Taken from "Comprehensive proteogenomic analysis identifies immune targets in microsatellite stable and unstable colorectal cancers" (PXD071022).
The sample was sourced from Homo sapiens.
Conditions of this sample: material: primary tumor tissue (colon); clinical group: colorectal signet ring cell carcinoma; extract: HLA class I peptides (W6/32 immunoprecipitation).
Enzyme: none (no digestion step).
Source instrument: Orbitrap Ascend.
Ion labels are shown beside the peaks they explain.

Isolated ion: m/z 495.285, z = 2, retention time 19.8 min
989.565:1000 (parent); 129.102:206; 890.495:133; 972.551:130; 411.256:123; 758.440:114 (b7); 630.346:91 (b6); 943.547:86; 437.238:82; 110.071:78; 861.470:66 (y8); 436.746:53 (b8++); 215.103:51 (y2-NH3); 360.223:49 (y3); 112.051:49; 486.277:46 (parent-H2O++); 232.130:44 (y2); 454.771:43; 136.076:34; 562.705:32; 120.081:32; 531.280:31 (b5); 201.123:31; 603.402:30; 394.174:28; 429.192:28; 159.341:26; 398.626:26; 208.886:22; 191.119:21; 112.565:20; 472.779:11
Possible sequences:
1) KESSVVKNV	99%
Formula: C42H76N12O15
Calculated monoisotopic mass: 988.5553 Da
Explained intensity: 55%
Protein: Histone-lysine N-methyltransferase 2A (KMT2A, Q03164)
Stretches of unproven order: E2-V5